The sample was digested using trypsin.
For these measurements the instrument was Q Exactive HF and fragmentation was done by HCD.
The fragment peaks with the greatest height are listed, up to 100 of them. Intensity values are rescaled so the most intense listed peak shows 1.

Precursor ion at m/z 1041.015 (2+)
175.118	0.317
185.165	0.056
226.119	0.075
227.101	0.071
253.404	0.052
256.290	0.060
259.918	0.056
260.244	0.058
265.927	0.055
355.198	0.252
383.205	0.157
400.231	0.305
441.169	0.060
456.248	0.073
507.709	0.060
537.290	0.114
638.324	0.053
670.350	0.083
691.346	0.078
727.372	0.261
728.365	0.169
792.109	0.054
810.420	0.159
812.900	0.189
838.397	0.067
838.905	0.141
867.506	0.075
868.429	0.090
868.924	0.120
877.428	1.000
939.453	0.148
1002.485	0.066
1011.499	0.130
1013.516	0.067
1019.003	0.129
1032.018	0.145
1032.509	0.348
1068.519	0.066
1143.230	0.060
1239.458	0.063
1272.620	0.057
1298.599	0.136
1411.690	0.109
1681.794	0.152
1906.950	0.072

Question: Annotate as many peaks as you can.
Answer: 175.118 y1 | 400.231 y3 | 537.290 y4 | 638.324 y5 | 810.420 y7 | 939.453 y8 | 1068.519 y9 | 1298.599 y11 | 1411.690 y12 | 812.900 y14++ | 877.428 y15++ | 670.350 b6 | 1013.516 b9 | 1681.794 b15 | 1906.950 b17 | 383.205 y3-NH3 | 868.429 y15-H2O++ | 868.924 y15-NH3++ | 185.165 a2 | 1032.018 parent-H2O++ | 1032.509 parent-NH3++ | 226.119 int. PQ

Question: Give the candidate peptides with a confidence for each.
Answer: LVDEGRITEEEATTHPQR
Assignment confidence: 99%

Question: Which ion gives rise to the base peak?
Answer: The m/z 877.428 peak is y15++, meaning the last 15 residues (EGRITEEEATTHPQR), charge 2+.